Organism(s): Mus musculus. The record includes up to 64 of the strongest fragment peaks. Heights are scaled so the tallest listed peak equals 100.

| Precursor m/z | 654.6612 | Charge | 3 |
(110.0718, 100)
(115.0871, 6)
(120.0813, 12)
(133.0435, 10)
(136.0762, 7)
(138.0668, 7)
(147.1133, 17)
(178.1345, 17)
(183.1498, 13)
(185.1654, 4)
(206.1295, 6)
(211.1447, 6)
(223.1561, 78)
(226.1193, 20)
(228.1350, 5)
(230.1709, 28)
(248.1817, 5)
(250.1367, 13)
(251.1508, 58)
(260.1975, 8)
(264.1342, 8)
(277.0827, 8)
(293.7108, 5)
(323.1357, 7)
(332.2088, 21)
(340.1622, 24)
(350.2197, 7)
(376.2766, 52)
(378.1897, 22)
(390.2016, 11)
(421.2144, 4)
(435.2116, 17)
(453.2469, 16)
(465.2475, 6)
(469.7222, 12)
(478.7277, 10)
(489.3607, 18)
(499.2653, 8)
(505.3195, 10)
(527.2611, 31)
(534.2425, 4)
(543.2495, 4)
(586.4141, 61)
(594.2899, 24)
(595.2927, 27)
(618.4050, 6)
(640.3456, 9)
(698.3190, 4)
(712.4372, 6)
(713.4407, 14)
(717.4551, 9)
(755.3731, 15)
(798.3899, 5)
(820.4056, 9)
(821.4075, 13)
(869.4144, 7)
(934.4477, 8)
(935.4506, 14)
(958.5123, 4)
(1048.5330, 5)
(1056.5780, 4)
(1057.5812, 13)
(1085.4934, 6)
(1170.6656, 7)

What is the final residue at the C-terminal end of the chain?
The residue is lysine (K).

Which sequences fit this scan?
{"[+229.1629]-C[+57.0215]HLN[+0.9840]NSEC[+57.0215]MPIK[+229.1629]": "high, 98%"}

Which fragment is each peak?
110.07 -> imm H, 133.04 -> imm C(cam), 183.15 -> internal PI-CO, 211.14 -> internal PI, 223.16 -> internal HL-CO, 230.17 -> tag ion, 251.15 -> internal HL, 264.13 -> b2++, 293.71 -> y3++, 376.28 -> y1, 378.19 -> b4++, 390.20 -> b1, 435.21 -> b5++, 469.72 -> b6-H2O++, 478.73 -> b6++, 489.36 -> y2, 499.27 -> a2, 527.26 -> b2, 534.24 -> b7-H2O++, 543.25 -> b7++, 586.41 -> y3, 640.35 -> b3, 717.46 -> y4, 755.37 -> b4, 869.41 -> b5, 1085.49 -> b7

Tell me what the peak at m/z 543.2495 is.
m/z: 543.2495 | Ion: b7++ | Description: the first 7 residues (CHLNNSE), charge 2+

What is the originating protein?
Metabotropic glycine receptor (Gpr158, Q8C419), residues 330 to 341.

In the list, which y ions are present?
y1, y2, y3 and y4.